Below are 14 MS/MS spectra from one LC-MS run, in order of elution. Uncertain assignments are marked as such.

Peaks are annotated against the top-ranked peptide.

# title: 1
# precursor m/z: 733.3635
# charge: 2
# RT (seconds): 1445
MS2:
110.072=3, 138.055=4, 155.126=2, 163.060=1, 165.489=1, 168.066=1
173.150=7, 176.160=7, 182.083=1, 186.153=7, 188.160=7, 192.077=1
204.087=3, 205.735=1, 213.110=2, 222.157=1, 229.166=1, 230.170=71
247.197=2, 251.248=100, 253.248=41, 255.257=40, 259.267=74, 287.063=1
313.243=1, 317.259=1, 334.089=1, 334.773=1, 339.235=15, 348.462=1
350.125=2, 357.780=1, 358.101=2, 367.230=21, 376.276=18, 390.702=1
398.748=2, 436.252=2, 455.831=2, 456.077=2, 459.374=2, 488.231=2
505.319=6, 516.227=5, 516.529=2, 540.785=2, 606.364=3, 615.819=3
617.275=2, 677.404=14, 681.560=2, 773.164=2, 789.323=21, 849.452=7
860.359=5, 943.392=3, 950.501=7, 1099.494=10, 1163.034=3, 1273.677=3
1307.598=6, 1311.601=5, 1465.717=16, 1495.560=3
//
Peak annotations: y1 +K[+229.1629] (376.276), y2 +E (505.319), y3 +T (606.364), y4 +A (677.404), y6 +GD (849.452), y7 +T (950.501), y8 +C[+45.9877] (1099.494), b1 +[+229.1629]-H (367.230), b2 +C[+45.9877] (516.227), b3 +T (617.275), b5 +GD (789.323), b6 +A (860.359), b7-H2O (943.392), a1 (339.235), a2 (488.231), parent (1465.717), imm H (110.072), tag ion (230.170)
Best hit: [+229.1629]-HC[+45.9877]TGDATEK[+229.1629] (strong, 90%)
Taxon: Pisum sativum

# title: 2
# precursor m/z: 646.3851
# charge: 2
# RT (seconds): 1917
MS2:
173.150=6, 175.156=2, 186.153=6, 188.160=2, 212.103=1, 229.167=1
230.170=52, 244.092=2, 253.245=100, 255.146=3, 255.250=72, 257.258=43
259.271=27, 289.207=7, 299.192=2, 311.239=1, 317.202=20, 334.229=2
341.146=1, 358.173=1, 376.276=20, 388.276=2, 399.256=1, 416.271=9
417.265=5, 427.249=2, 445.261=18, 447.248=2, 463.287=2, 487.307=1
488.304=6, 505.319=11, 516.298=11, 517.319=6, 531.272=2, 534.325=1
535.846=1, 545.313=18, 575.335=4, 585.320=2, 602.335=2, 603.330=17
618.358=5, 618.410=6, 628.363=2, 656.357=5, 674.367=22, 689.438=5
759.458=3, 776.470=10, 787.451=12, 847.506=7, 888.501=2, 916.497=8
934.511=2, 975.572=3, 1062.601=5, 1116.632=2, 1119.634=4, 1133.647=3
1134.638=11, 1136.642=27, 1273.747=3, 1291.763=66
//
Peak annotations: y1 +K(+229.16) (376.276), y2 +E (505.319), y4 +AL (689.438), y5 +S (776.470), y6 +A (847.506), y7 +Q (975.572), b1 +(+229.16)-S (317.202), b2 +Q (445.261), b3 +A (516.298), b4 +S (603.330), b5 +A (674.367), b6 +L (787.451), b7 +E (916.497), y2-H2O (487.307), b2-H2O (427.249), b4-H2O (585.320), b5-H2O (656.357), a1 (289.207), a2 (417.265), a3 (488.304), a4 (575.335), a6 (759.458), a7 (888.501), parent (1291.763), internal QASA (358.173), tag ion (230.170)
Best hit: (+229.16)-SQASALEK(+229.16) (very strong, 99%)

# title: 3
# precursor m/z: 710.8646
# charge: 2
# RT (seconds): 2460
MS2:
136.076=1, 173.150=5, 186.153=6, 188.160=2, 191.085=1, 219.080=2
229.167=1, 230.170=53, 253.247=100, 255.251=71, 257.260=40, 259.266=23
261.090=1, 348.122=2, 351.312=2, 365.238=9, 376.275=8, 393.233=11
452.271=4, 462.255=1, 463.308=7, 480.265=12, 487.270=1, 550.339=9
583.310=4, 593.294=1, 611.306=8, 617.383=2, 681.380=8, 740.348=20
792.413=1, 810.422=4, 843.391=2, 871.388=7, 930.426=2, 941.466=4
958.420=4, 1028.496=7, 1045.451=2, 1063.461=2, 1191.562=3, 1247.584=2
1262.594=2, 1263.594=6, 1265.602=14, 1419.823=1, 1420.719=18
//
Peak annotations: y1 +K(+229.16) (376.275), y2 +S (463.308), y3 +S (550.339), y4 +M (681.380), y5 +E (810.422), y6 +M (941.466), y7 +S (1028.496), b1 +(+229.16)-Y (393.233), b2 +S (480.265), b3 +M (611.306), b4 +E (740.348), b5 +M (871.388), b6 +S (958.420), b7 +S (1045.451), y5-H2O (792.413), b2-H2O (462.255), b3-H2O (593.294), a1 (365.238), a2 (452.271), a3 (583.310), a5 (843.391), a6 (930.426), parent (1420.719), internal SME (348.122), imm Y (136.076), tag ion (230.170)
Best hit: (+229.16)-YSMEMSSK(+229.16) (very strong, 99%)

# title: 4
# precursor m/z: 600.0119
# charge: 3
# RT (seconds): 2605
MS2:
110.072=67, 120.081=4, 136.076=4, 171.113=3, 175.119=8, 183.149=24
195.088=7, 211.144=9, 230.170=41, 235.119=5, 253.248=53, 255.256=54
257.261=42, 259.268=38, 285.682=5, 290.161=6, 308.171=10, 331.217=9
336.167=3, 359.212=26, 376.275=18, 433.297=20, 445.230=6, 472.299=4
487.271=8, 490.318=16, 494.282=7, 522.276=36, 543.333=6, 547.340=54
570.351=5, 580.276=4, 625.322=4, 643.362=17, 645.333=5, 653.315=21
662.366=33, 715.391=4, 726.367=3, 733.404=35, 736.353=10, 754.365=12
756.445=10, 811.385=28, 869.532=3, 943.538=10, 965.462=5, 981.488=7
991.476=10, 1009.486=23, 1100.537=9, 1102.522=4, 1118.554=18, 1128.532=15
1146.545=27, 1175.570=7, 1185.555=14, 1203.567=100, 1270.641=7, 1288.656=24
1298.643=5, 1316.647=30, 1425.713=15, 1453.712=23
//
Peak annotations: y1 +K(+229.16) (376.275), y2 +G (433.297), y3 +H (570.351), y3++ (285.682), b4 (643.362), b5 +I (756.445), b6 +I (869.532), imm H (110.072), tag ion (230.170)
Best hit: (+229.16)-IGNEIIETEHGK(+229.16) (strong, 90%)
Taxon: Pisum sativum
Probably mixed in: (+229.16)-EYMTGPTHGIHPLANGGGK(+229.16) (4+, m/z 599.57): y3 (490.318), b2 (522.276), y4 (547.340), b3 (653.315), b4 (754.365), b5 (811.385), b7 (1009.486), b8 (1146.545), b9 (1203.567), b10 (1316.647), b11 (1453.712)

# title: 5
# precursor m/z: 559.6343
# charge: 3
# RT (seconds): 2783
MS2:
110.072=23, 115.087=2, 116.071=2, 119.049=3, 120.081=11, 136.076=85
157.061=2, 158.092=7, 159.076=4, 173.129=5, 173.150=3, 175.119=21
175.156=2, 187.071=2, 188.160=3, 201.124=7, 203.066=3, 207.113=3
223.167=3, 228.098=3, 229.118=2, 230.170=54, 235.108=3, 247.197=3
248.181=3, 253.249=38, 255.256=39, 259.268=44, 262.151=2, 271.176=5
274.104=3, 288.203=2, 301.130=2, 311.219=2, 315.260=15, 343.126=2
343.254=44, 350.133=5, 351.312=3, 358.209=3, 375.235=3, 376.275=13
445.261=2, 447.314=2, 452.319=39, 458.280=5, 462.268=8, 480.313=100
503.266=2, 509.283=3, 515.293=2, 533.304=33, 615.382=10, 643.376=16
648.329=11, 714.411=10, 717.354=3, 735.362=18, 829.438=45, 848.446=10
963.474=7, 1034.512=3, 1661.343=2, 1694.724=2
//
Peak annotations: y1 +R (175.119), y2 +L (288.203), y3 +S (375.235), y4 +S (462.268), y5 +A (533.304), y6 +D (648.329), y7 +S (735.362), y8 +L (848.446), y9 +D (963.474), y10 +A (1034.512), b1 +(+229.16)-L (343.254), b2 +H (480.313), b3 +Y (643.376), b4 +A (714.411), b5 +D (829.438), y1-NH3 (158.092), y2-NH3 (271.176), y3-NH3 (358.209), y5-H2O (515.293), y7-H2O (717.354), a1 (315.260), a2 (452.319), a3 (615.382), internal AS (159.076), internal LS-CO (173.129), internal AD (187.071), internal LS (201.124), internal SD (203.066), internal YA-CO (207.113), internal DL (229.118), internal YA (235.108), internal SDA (274.104), internal HY (301.130), internal YAD (350.133), imm H (110.072), imm Y (136.076), tag ion (230.170)
Best hit: (+229.16)-LHYADLSDASSLR (very strong, 99%)
Taxon: Pisum sativum

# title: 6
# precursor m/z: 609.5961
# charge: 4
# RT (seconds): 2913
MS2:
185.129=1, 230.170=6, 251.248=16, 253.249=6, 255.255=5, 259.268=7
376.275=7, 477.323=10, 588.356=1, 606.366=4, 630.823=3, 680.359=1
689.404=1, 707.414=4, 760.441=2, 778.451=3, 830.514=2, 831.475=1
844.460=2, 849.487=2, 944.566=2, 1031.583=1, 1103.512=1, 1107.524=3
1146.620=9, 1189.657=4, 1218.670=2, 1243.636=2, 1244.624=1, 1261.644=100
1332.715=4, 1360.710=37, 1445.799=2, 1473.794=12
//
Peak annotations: y1 +K(+229.16) (376.275), y2 +T (477.323), y3 +E (606.366), y4 +T (707.414), y5 +A (778.451), y6 +A (849.487), b3 +(+229.16)-K(+229.16)NE (830.514), b6 +GGS (1031.583), b7 +D (1146.620), b8 +D (1261.644), b9 +V (1360.710), b10 +I (1473.794), y3-H2O (588.356), y4-H2O (689.404), y5-H2O (760.441), y6-H2O (831.475), b8-H2O (1243.636), b8-NH3 (1244.624), a9 (1332.715), a10 (1445.799), internal IA (185.129), tag ion (230.170)
Best hit: (+229.16)-K(+229.16)NEGGSDDVIIAATETK(+229.16) (very strong, 99%)
Taxon: Pisum sativum

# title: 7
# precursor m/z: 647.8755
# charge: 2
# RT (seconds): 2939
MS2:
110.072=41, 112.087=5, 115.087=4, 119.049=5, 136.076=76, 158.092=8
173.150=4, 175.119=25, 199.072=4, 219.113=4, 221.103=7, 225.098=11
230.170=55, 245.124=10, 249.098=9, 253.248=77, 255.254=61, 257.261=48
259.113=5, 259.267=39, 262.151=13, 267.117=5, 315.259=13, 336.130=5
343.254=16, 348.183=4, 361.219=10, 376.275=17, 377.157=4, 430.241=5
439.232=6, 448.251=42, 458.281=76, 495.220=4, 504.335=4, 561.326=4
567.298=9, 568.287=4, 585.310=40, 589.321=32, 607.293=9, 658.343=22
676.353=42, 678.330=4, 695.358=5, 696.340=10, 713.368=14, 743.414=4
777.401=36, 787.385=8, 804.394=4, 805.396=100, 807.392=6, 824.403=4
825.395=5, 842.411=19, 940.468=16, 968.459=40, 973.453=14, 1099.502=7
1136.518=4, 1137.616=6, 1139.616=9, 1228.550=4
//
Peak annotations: y1 +K(+229.16) (376.275), y2 +Q (504.335), b3 +(+229.16)-FDD (607.293), b4 +A (678.330), tag ion (230.170)
Best hit: (+229.16)-FDDALQK(+229.16) (moderate, 65%); (+229.16)-LTRFAASGSR (very weak, 20%)
The evidence is split between these peptides.
Probably mixed in: (+229.16)-IDMSEYMEQHSVSR (3+, m/z 647.64): y1 (175.119), y2 (262.151), y3 (361.219), y4 (448.251), b2 (458.281), y5 (585.310), b3 (589.321), b4 (676.353), y6 (713.368), b5 (805.396), y7 (842.411), b6 (968.459), y8 (973.453), b7 (1099.502), y9 (1136.518), b8 (1228.550)

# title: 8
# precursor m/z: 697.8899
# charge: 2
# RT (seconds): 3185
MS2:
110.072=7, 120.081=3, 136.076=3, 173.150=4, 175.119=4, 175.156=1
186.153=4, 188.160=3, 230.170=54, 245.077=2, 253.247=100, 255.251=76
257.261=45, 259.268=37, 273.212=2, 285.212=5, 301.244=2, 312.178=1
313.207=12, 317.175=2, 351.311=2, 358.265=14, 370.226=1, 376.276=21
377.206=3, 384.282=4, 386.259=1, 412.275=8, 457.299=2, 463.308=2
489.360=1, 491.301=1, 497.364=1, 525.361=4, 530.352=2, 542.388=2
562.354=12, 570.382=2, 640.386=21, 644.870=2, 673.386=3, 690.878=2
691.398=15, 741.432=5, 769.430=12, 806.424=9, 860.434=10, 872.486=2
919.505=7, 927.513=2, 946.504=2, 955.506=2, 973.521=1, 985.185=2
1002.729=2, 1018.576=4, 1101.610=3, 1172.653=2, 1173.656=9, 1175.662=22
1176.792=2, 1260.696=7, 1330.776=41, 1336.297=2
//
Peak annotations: y1 +K(+229.16) (376.276), y2 +W (562.354), y3 +E (691.398), y4 +D (806.424), y5 +L (919.505), y6 +V (1018.576), b1 +(+229.16)-M(+15.99) (377.206), y1-H2O (358.265), y3-H2O (673.386), b2-CH4SO (412.275), b3-CH4SO (525.361), b4-CH4SO (640.386), b5-CH4SO (769.430), b6-CH4SO (955.506), tag ion (230.170)
Best hit: (+229.16)-M(+15.99)VLDEWK(+229.16) (strong, 90%)
Taxon: Pisum sativum

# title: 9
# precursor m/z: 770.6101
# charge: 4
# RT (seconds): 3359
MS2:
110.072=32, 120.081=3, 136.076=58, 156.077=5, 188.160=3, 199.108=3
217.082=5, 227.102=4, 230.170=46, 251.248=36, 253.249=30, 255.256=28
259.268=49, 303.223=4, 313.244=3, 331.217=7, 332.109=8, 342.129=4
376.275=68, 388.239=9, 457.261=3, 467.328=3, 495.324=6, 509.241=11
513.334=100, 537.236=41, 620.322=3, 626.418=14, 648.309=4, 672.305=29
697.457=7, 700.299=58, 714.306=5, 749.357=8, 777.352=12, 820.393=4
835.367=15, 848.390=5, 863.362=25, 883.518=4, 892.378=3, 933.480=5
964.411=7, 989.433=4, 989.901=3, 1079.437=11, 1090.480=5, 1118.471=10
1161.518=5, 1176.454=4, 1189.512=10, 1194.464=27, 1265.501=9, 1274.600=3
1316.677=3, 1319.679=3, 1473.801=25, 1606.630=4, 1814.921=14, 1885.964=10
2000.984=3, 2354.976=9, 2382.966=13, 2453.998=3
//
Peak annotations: y1 +K[+229.1629] (376.275), y2 +H (513.334), y3 +L (626.418), y4 +A (697.457), y6 +GE (883.518), y11 (1473.801), y14 +PED (1814.921), y15 +A (1885.964), y16 +D (2000.984), b1 +[+229.1629]-T (331.217), b2 +G (388.239), b3 +C[+45.9877] (537.236), b4 +Y (700.299), b5 +Y (863.362), b6 +T (964.411), b7 +D (1079.437), b8 +D (1194.464), b9 +A (1265.501), b12 +PED (1606.630), b15++ +TRD (989.901), b19 (2382.966), b20 +A (2453.998), y2-H2O (495.324), b8-H2O (1176.454), b18-H2O++ (1118.471), a1 (303.223), a3 (509.241), a4 (672.305), a5 (835.367), a19 (2354.976), internal PE-CO (199.108), internal TD (217.082), internal PE (227.102), internal TDD (332.109), internal PED (342.129), internal PEDTRD (714.306), imm H (110.072), imm F (120.081), imm Y (136.076), tag ion (230.170)
Best hit: [+229.1629]-TGC[+45.9877]YYTDDAPEDTRDFAGEALHK[+229.1629] (strong, 90%)
Taxon: Pisum sativum

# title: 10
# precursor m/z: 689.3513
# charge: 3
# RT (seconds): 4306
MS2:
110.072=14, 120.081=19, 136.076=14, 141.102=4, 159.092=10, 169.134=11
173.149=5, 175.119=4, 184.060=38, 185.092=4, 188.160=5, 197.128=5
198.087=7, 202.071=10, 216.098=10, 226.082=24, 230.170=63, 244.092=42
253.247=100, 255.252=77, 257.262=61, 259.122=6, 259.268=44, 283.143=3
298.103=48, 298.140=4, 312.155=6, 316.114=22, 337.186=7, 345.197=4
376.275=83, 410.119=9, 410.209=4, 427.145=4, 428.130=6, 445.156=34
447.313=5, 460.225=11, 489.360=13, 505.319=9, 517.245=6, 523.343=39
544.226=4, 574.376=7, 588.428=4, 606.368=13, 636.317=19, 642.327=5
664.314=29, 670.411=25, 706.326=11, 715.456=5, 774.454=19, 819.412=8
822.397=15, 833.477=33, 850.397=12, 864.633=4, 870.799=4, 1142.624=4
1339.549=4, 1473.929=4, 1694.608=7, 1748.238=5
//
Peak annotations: y1 +K(+229.16) (376.275), y2 +E (505.319), y3 +T (606.368), y5 +PA (774.454), b1 +(+229.16)-D (345.197), b2 +D (460.225), b3 +G (517.245), b4 +F (664.314), b5 +W (850.397), a4 (636.317), a5 (822.397), imm F (120.081), imm W (159.092), tag ion (230.170)
Best hit: (+229.16)-DDGFWMPVDPATEK(+229.16) (very strong, 99%)
Taxon: Pisum sativum

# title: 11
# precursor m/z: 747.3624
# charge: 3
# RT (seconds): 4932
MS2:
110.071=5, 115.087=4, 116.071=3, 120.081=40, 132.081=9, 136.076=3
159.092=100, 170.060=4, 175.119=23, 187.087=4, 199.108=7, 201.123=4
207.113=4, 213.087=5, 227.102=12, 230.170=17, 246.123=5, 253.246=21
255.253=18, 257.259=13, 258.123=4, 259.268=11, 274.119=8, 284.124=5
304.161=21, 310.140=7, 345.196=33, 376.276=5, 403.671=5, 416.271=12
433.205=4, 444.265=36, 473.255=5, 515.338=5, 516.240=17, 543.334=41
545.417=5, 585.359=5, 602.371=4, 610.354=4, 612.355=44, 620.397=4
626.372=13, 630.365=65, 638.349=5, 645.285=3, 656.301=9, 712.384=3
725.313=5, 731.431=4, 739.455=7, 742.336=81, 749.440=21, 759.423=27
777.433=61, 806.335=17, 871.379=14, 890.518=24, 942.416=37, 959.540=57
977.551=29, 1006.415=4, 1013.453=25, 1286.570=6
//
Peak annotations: y1 +R (175.119), y2 +E (304.161), y3 +E (433.205), y6 +PEM(+15.99) (806.335), y6++ (403.671), y8 +AE (1006.415), b1 +(+229.16)-D (345.196), b2 +V (444.265), b3 +V (543.334), b4 +S (630.365), b5 +F (777.433), b6 +L (890.518), b7 +S (977.551), y4-CH4SO (516.240), y5-CH4SO (645.285), y6-CH4SO (742.336), y7-CH4SO (871.379), y8-CH4SO (942.416), y9-CH4SO (1013.453), y11-CH4SO (1286.570), b4-H2O (612.355), b5-H2O (759.423), b7-H2O (959.540), a2 (416.271), a3 (515.338), a4 (602.371), a5 (749.440), internal EP-CO (199.108), internal LS (201.123), internal EP (227.102), internal SW-CO (246.123), internal WA (258.123), internal SW (274.119), imm F (120.081), imm W (159.092), tag ion (230.170)
Best hit: (+229.16)-DVVSFLSWAAEPEM(+15.99)EER (very strong, 99%)

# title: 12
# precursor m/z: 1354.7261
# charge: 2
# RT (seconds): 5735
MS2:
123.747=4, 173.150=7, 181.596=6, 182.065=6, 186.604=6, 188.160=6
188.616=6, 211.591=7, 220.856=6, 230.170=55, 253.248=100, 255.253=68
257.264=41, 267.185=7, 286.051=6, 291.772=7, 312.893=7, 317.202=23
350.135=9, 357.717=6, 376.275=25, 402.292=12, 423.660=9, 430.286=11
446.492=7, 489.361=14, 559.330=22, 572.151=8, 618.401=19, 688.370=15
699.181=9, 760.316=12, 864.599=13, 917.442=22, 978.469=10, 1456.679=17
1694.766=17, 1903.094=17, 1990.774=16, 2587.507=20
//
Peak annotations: y1 +K(+229.16) (376.275), y2 +L (489.361), y3 +E (618.401), b1 +(+229.16)-S (317.202), b2 +I (430.286), b3 +E (559.330), b4 +E (688.370), b7 +GGD (917.442), a2 (402.292), tag ion (230.170)
Best hit: (+229.16)-SIEEGGDSYNNLIQLIDELK(+229.16) (weak, 45%); (+229.16)-SIEEGGDSYNNLLQLIDELK(+229.16) (weak, 45%)
The I/L forms fit the peaks equally well.

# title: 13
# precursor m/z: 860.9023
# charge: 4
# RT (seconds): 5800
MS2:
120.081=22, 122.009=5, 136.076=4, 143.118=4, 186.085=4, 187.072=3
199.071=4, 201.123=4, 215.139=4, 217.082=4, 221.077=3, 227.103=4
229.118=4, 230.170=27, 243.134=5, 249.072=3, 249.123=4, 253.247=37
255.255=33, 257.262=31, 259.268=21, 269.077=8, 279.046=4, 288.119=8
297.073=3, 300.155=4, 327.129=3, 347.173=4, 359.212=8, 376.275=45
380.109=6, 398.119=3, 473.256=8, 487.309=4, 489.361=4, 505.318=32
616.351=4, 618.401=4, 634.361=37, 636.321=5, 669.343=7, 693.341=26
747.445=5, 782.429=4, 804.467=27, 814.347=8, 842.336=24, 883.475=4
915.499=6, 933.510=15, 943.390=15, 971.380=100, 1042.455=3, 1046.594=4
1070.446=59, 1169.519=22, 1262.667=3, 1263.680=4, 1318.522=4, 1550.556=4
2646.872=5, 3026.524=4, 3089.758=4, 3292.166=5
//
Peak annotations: y1 +K[+229.1629] (376.275), y2 +E (505.318), y3 +E (634.361), y4 +L (747.445), y5 +G (804.467), y6 +E (933.510), y7 +L (1046.594), y9 +SE (1262.667), b1 +[+229.1629]-E (359.212), b2 +N (473.256), b3 +Y (636.321), b4 +G (693.341), b5 +C[+45.9877] (842.336), b6 +E (971.380), b7 +V (1070.446), b8 +V (1169.519), b9 +C[+45.9877] (1318.522), y2-H2O (487.309), y3-H2O (616.351), y6-H2O (915.499), a5 (814.347), a6 (943.390), a7 (1042.455), internal AD (187.072), internal SE-H2O (199.071), internal EV-CO (201.123), internal EL-CO (215.139), internal SE (217.082), internal VC[+45.9877]-CO (221.077), internal EV (229.118), internal EL (243.134), internal VC[+45.9877] (249.072), internal FT (249.123), internal C[+45.9877]F-CO (269.077), internal C[+45.9877]E (279.046), internal TAD (288.119), internal C[+45.9877]F (297.073), internal ADL (300.155), internal C[+45.9877]FT-H2O (380.109), internal C[+45.9877]FT (398.119), imm F (120.081), imm Y (136.076), tag ion (230.170), y9 isotope (1263.680)
Best hit: [+229.1629]-ENYGC[+45.9877]EVVC[+45.9877]FTADLGQGASELEGLEEK[+229.1629] (strong, 90%)
Taxon: Pisum sativum

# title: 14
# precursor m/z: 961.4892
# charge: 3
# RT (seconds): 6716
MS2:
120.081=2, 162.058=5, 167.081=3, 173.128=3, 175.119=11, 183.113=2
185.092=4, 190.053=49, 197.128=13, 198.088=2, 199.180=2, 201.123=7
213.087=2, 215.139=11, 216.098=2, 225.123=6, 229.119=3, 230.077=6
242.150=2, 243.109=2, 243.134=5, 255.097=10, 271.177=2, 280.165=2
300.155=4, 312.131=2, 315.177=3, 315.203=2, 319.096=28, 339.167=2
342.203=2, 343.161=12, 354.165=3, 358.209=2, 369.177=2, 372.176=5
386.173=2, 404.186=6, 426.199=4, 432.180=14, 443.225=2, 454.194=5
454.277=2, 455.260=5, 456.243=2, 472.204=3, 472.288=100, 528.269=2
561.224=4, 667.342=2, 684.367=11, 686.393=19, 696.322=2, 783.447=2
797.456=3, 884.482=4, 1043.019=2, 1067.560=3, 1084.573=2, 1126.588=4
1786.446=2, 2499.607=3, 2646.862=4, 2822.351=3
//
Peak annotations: y1 +R (175.119), y4 +PSL (472.288), y6 +PD (684.367), y7 +L (797.456), y8 +S (884.482), y10 +NQ (1126.588), b1 +(+42.01)-M(+15.99) (190.053), b2 +E (319.096), b3 +I (432.180), b4 +E (561.224), y2-NH3 (271.177), y3-NH3 (358.209), y4-H2O (454.277), y4-NH3 (455.260), y6-NH3 (667.342), b2-CH4SO (255.097), a1 (162.058), a3 (404.186), internal PS-H2O (167.081), internal SL-CO (173.128), internal SL-H2O (183.113), internal PS (185.092), internal QS-H2O (198.088), internal SL (201.123), internal PD (213.087), internal EI-CO (215.139), internal QS (216.098), internal EI-H2O (225.123), internal DL (229.119), internal ND (230.077), internal LQ (242.150), internal NQ (243.109), internal EI (243.134), internal IAD (300.155), internal DLI (342.203), internal LND (343.161), internal EIE-H2O (354.165), internal EIE (372.176), internal QSLN (443.225), internal LNDL (456.243), internal ELND (472.204)
Best hit: (+42.01)-M(+15.99)EIELNDLIADLQSLNQSLPDPSLR (strong, 90%)
Taxon: Pisum sativum

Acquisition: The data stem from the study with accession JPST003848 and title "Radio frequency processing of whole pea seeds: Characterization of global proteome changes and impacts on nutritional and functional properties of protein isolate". The sample under study is from Lathyrus oleraceus subsp. oleraceus. The enzyme used for digestion was trypsin. Mass spectrometer: Q Exactive.